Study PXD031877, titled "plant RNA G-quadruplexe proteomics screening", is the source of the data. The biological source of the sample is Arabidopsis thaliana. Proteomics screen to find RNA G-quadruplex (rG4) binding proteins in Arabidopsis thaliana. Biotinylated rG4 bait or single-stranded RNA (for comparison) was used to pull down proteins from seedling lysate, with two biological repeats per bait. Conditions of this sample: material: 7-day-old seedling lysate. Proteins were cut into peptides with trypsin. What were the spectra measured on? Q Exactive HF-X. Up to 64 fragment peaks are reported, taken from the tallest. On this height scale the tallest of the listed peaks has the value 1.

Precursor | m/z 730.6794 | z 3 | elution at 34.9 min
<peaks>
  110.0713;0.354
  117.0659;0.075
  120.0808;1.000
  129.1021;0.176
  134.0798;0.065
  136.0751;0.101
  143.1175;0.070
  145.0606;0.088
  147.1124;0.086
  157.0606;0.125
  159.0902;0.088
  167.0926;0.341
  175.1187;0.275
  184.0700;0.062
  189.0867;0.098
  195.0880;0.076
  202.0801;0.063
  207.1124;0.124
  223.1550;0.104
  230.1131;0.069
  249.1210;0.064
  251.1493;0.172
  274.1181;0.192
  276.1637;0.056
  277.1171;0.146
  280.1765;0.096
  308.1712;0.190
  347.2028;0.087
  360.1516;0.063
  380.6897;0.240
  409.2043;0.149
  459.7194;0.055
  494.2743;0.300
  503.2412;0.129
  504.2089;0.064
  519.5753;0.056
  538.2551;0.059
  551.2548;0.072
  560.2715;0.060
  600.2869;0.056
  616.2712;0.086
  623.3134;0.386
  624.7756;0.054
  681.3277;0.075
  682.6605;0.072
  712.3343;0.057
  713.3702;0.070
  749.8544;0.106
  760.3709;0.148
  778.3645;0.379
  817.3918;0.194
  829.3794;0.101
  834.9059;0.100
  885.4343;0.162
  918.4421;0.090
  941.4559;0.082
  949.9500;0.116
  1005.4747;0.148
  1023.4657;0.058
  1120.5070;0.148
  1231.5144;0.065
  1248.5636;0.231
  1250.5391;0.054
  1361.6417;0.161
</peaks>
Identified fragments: 175.1187 = y1, 276.1637 = y2, 347.2028 = y3, 494.2743 = y4, 623.3134 = y5, 760.3709 = y6, 380.6897 = y6++, 817.3918 = y7, 409.2043 = y7++, 918.4421 = y8, 459.7194 = y8++, 1005.4747 = y9, 503.2412 = y9++, 1120.5070 = y10, 1248.5636 = y11, 624.7756 = y11++, 1361.6417 = y12, 681.3277 = y12++, 778.3645 = y13++, 834.9059 = y14++, 885.4343 = y15++, 949.9500 = y16++, 682.6605 = y17+++, 145.0606 = b2, 829.3794 = b7, 616.2712 = y11-NH3++, 274.1181 = b3-H2O, 504.2089 = b5-H2O, 117.0659 = a2, 167.0926 = int(GH-CO), 189.0867 = int(ST), 195.0880 = int(GH), 249.1210 = int(FE-CO), 277.1171 = int(FE), 280.1765 = int(IH[Carbamidomethyl]-CO), 308.1712 = int(IH[Carbamidomethyl]), 551.2548 = int(H[Carbamidomethyl]IQD), 110.0713 = Imm-H, 120.0808 = Imm-F
First choice: GSFETIH[Carbamidomethyl]IQDSTGHEFATR (likely, 75%)